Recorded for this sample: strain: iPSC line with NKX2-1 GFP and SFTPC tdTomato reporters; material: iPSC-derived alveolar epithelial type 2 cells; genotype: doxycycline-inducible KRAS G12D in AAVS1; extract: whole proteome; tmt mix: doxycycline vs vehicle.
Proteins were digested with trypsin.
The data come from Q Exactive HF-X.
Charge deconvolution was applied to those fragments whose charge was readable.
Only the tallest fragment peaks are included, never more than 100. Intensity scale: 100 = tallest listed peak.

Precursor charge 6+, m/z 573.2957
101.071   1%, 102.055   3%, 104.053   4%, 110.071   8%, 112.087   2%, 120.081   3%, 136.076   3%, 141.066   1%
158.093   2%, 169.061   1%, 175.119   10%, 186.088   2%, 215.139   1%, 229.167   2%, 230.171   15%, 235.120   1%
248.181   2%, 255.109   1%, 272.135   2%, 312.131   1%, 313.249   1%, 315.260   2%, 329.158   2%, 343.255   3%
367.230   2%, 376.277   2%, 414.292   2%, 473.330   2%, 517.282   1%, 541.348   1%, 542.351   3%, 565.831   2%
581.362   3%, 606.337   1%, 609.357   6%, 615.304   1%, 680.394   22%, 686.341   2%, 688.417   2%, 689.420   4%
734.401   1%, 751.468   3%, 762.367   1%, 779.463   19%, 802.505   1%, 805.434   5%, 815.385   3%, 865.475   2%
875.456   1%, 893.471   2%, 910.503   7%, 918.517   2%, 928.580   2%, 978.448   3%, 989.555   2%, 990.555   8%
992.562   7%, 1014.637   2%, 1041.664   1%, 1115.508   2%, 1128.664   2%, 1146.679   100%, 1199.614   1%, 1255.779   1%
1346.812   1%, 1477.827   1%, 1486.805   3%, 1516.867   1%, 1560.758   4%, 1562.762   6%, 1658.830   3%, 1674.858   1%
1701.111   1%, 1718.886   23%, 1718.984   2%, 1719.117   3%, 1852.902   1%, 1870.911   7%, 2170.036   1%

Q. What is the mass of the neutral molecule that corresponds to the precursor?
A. That works out to 3433.731 Da: (m/z − 1.00728) × 6.

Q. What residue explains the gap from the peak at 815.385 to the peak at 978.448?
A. The peaks are 163.063 apart, matching tyrosine (Y) with residue mass 163.063.

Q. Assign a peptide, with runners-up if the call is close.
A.
- [+229.1629]-HEIAVMLLEGGANPDAK[+229.1629]DHYEATAMHR | very high

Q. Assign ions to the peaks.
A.
102.055,immonium E
104.053,immonium M
110.071,immonium H
112.087,immonium R-NH3
136.076,immonium Y
158.093,y1-NH3
175.119,y1
186.088,internal GGA
230.171,whole tag
367.230,b1
581.362,a3
609.357,b3
615.304,y5
680.394,b4
686.341,y6
751.468,a5
779.463,b5
815.385,y7
893.471,internal PDAK[+229.1629]DH
910.503,b6
978.448,y8
1115.508,y9
1658.830,y12
1852.902,y14-H2O
1870.911,y14
2170.036,y18

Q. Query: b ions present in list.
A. b1, b3, b4, b5 and b6.

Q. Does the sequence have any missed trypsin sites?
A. 1, C-terminal to K17.

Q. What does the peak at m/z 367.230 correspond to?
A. What appears at m/z 367.230 is b1, namely the first residue (H), charge 1+.